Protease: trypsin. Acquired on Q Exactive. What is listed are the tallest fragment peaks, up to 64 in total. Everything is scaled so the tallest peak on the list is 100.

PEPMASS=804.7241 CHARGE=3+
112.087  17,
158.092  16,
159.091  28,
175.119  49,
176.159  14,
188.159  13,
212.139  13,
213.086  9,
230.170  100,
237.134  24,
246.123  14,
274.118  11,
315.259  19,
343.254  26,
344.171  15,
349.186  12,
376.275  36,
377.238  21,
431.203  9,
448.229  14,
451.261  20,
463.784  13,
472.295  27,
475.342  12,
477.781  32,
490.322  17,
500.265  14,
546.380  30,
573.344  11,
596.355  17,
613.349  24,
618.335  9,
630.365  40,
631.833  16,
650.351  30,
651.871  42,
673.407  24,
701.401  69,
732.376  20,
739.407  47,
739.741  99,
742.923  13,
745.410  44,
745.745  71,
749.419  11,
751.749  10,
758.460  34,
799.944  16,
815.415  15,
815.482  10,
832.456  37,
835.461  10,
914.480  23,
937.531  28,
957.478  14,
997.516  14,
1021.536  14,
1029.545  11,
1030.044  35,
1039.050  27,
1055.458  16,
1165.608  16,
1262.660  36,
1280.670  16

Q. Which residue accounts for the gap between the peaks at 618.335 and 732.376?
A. The gap comes to 114.041. The residue that fits is asparagine (N), residue mass 114.043.

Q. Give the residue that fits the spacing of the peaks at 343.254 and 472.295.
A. Observed 129.041, residue mass 129.043, matched to glutamate (E).

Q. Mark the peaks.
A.
- Imm-R-17, 112.09
- y1-17, 158.09
- Imm-W, 159.09
- y1, 175.12
- whole tag, 230.17
- a1, 315.26
- b1, 343.25
- y2-17, 344.17
- y3-17, 431.20
- y3, 448.23
- b2, 472.30
- b7^2, 477.78
- b3, 573.34
- y5, 618.34
- b4, 630.37
- b11-98^2, 651.87
- a5, 673.41
- b5, 701.40
- y6, 732.38
- y7-98, 815.42
- y8-98, 914.48
- b7-17, 937.53

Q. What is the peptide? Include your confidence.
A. (tmt)-LETGAPRPPAT(ph)VT(ph)NAVSWR 0.99

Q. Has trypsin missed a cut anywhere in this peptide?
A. None.